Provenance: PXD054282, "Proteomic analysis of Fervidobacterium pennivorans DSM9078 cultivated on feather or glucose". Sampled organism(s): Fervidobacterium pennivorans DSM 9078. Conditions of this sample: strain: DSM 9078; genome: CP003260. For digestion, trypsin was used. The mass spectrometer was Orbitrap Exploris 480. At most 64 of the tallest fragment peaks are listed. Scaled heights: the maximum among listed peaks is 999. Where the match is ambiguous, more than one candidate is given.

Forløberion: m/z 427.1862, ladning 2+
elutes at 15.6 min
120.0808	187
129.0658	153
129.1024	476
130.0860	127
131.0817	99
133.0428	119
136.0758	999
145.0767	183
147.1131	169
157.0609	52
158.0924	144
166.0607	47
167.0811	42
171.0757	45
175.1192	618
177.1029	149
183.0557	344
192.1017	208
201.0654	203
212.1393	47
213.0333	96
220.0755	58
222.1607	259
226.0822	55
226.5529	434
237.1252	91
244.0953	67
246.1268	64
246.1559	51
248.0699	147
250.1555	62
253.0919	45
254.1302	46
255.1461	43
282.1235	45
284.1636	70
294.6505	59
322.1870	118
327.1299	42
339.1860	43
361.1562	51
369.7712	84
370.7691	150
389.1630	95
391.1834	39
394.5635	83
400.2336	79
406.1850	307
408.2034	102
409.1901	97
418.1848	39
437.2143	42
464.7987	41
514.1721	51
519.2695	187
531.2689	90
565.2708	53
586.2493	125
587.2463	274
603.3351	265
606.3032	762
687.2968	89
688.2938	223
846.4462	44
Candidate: SC[+57.0215]SLC[+57.0215]AR (0.98)
Chemical formula: C31H56N12O12S2; Calculated mass: 852.3582 Da; Error: -0.4 ppm; Cleavages seen: 5 of 6; Protein's organism: Fervidobacterium pennivorans
What each peak is: y1 175.1192, y2 246.1559, y3 406.1850, y4 519.2695, y5 606.3032, b2 248.0699, y1-NH3 158.0924, y3-NH3 389.1630, y5-H2O(2+) 294.6505, a2 220.0755, precursor-H2O(2+) 418.1848, int(C[+57.0215]SL) 361.1562, immonium C(cam) 133.0428